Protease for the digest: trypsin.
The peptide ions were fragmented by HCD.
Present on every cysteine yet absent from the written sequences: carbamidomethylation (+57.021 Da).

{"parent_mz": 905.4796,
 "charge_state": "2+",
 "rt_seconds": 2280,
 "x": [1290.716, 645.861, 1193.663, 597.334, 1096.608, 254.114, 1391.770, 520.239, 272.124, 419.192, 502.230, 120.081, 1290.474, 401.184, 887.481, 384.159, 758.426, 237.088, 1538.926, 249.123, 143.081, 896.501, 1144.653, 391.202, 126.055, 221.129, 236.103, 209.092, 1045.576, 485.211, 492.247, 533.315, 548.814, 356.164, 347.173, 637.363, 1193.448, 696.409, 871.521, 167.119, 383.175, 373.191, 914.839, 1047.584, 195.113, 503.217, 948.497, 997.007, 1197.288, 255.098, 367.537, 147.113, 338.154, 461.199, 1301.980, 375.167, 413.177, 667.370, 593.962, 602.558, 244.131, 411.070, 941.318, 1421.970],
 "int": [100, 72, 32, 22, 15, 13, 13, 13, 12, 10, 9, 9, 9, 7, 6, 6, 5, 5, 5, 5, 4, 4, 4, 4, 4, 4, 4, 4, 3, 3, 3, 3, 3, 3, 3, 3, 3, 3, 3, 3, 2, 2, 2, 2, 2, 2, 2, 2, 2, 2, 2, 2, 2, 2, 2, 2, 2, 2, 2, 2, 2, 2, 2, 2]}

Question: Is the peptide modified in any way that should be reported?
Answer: Yes. On the peptide: acetylation on the N-terminus.

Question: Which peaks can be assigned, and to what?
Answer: {"147.113": "y1 +K", "1096.608": "y9", "548.814": "y9^2", "1193.663": "y10 +P", "597.334": "y10^2", "1290.716": "y11 +P", "645.861": "y11^2", "1391.770": "y12 +T", "272.124": "b2 +[+42.0106]-QT", "419.192": "b3 +F", "520.239": "b4 +T", "254.114": "b2-H2O", "255.098": "b2-NH3", "401.184": "b3-H2O", "502.230": "b4-H2O", "503.217": "b4-NH3", "143.081": "a1", "244.131": "a2", "492.247": "a4", "167.119": "int(PP-CO)", "195.113": "int(PP)", "221.129": "int(TF-CO)", "249.123": "int(TF)", "120.081": "immonium F"}

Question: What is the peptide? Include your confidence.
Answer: [+42.0106]-QTFTPPPQLQQQQVK
Reliability: secure, 99%